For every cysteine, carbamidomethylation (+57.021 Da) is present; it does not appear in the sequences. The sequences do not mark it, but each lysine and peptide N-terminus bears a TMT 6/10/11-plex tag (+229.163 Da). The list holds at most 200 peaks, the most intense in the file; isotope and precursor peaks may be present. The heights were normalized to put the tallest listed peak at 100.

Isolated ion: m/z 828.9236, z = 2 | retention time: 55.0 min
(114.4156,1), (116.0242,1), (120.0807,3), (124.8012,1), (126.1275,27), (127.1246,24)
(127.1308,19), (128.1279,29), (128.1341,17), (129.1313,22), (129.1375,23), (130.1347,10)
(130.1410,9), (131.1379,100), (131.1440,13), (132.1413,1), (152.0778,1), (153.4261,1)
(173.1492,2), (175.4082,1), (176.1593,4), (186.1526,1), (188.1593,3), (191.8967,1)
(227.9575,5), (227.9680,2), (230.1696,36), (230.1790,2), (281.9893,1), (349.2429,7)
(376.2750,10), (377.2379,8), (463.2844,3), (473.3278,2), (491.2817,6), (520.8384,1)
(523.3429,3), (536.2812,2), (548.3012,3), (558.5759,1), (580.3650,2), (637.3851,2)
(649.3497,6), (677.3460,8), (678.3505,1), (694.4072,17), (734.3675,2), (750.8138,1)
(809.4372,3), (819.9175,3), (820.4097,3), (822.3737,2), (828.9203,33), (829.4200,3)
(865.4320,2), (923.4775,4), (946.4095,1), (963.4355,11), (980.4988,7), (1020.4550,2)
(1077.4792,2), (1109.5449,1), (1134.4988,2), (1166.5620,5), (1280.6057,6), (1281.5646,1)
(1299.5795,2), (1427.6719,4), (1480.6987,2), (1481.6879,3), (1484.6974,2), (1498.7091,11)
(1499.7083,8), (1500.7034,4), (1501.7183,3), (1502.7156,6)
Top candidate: FNGEGGGDGGGFK (99%)
Elemental formula: C67[13C]8H111N17[15N]2O23 | Intensity explained: 85% | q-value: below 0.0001 | Measured neutral mass: 1655.833 Da | Order not fixed by the main ion series: none
Fragment assignments: 376.2750 -> y1+ | 523.3429 -> y2+ | 580.3650 -> y3+ | 637.3851 -> y4+ | 694.4072 -> y5+ | 809.4372 -> y6+ | 923.4775 -> y8+ | 980.4988 -> y9+ | 1109.5449 -> y10+ | 1166.5620 -> y11+ | 1280.6057 -> y12+ | 377.2379 -> b1+ | 491.2817 -> b2+ | 548.3012 -> b3+ | 677.3460 -> b4+ | 734.3675 -> b5+ | 963.4355 -> b8+ | 1020.4550 -> b9+ | 1077.4792 -> b10+ | 1134.4988 -> b11+ | 1281.5646 -> b12+ | 946.4095 -> b8-NH3+ | 349.2429 -> a1+ | 463.2844 -> a2+ | 649.3497 -> a4+ | 819.9175 -> parent-H2O++ | 828.9203 -> parent++ | 120.0807 -> immonium F | 230.1696 -> whole tag | 126.1275 -> reporter ion | 127.1246 -> reporter ion | 127.1308 -> reporter ion | 128.1279 -> reporter ion | 128.1341 -> reporter ion | 129.1313 -> reporter ion | 129.1375 -> reporter ion | 130.1347 -> reporter ion | 130.1410 -> reporter ion | 131.1379 -> reporter ion | 131.1440 -> reporter ion | 132.1413 -> reporter ion isotope | 678.3505 -> b4+ isotope | 829.4200 -> parent++ isotope

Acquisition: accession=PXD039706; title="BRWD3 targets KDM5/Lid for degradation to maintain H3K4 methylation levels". Sample: Drosophila melanogaster. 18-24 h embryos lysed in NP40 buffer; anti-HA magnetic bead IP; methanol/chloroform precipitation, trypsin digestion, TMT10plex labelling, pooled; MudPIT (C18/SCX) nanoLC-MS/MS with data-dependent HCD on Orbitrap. Digestion: trypsin. Instrument and fragmentation method: Orbitrap Fusion, HCD.